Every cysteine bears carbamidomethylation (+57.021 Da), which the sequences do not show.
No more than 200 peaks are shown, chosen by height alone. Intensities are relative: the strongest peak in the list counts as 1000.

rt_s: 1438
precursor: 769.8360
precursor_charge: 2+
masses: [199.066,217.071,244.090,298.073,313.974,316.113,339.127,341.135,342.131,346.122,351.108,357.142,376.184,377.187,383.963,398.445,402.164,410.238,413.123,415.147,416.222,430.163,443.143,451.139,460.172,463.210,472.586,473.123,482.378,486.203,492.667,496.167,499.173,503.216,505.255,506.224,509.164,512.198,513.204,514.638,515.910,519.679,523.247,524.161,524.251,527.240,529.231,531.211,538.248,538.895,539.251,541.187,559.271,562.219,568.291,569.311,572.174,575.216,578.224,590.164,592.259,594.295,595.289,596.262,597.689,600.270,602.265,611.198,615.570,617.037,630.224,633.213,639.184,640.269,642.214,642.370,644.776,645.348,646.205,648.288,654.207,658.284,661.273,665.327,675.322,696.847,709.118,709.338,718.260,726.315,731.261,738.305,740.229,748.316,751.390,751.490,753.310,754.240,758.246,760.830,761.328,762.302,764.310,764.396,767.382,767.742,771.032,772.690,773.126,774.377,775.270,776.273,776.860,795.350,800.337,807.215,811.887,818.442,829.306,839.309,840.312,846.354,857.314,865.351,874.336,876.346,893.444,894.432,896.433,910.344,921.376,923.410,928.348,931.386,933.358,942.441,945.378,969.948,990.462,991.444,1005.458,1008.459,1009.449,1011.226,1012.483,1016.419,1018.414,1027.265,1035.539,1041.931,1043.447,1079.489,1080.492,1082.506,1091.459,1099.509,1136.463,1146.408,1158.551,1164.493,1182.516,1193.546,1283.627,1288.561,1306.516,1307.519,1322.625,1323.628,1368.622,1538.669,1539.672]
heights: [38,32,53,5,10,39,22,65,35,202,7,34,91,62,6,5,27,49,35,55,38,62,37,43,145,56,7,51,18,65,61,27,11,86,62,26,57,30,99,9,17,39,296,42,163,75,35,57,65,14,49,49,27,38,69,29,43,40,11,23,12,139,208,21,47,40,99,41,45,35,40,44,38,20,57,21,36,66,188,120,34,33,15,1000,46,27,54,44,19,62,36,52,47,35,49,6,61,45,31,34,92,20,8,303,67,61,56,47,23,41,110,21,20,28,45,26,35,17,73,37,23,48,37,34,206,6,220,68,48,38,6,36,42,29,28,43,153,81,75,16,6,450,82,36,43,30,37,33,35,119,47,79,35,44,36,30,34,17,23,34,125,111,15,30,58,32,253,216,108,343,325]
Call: SEENADEVAAFDNK
Assignment confidence: 0.99
Modifications: none | Elemental formula: C63H95N17O28 | Calculated monoisotopic mass: 1537.6532 Da | Mass error: +2.7 ppm | Precursor neutral mass: 1537.657 Da
Fragment assignments:
ion	m/z
int ADE	316.11
b3	346.12
y3	376.18
b4-17	443.14
b4	460.17
y4-17	506.22
b5-18	513.20
y4	523.25
y4 iso1	524.25
b5	531.21
y5	594.30
y6-17	648.29
y6	665.33
y13^2	726.32
b7-17	758.25
parent-18^2	760.83
parent-17^2	761.33
y7	764.40
b7	775.27
b7 iso1	776.27
b8-17	857.31
b8	874.34
y8	893.44
b9-17	928.35
b9	945.38
y9-18	990.46
y9-17	991.44
y9	1008.46
b10	1016.42
y10	1079.49
y10 iso1	1080.49
y11	1193.55
parent	1538.67
parent iso1	1539.67

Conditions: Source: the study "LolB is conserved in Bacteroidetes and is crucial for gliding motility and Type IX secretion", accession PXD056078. The biological material was derived from Flavobacterium johnsoniae. Enzyme: trypsin. The experiment used timsTOF Pro as its mass spectrometer.